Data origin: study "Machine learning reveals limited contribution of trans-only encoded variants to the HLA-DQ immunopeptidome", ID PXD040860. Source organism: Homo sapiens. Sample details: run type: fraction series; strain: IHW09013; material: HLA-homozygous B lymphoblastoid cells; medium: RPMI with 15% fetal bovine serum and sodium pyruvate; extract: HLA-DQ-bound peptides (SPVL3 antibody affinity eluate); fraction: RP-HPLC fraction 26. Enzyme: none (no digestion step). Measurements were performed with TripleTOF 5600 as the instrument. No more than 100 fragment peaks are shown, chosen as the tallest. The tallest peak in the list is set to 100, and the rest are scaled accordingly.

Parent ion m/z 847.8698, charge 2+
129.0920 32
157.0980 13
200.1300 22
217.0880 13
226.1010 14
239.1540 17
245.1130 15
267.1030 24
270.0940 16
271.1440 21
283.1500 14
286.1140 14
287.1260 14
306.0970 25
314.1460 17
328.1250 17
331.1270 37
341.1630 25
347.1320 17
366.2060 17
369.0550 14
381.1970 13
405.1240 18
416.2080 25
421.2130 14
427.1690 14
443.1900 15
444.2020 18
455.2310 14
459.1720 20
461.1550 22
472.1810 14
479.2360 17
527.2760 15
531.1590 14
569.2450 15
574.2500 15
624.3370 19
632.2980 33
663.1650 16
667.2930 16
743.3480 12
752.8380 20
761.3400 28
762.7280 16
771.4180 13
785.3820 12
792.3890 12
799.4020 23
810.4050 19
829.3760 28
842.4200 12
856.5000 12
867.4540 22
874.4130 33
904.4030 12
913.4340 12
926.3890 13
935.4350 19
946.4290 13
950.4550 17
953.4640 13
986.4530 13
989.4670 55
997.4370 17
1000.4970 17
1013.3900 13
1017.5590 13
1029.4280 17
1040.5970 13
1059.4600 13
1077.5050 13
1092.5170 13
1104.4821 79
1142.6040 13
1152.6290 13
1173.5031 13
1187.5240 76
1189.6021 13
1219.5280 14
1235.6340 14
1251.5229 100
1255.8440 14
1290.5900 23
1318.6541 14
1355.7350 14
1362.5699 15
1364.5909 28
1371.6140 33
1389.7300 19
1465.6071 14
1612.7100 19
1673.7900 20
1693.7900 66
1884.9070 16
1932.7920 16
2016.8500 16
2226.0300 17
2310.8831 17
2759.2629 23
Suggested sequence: TDNLM[Oxidation]DDIERAVDDG 99%
Theoretical neutral mass: 1693.7101 Da
Mass error: +8.8 ppm
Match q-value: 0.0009
Protein match: T-complex protein 1 subunit theta (CCT8, P50990)
Organism: Homo sapiens
Measured neutral mass: 1693.725 Da
Peak identities:
| m/z | ion |
|---|---|
| 306.0970 | y3 |
| 632.2980 | y6 |
| 761.3400 | y7 |
| 874.4130 | y8 |
| 989.4670 | y9 |
| 1104.4821 | y10 |
| 1251.5229 | y11 |
| 1364.5909 | y12 |
| 217.0880 | b2 |
| 331.1270 | b3 |
| 444.2020 | b4 |
| 1219.5280 | b10 |
| 1290.5900 | b11 |
| 752.8380 | b13^2+ |
| 743.3480 | y7-H2O |
| 1187.5240 | y11-CH4SO |
| 427.1690 | b4-NH3 |
| 1371.6140 | b12-H2O |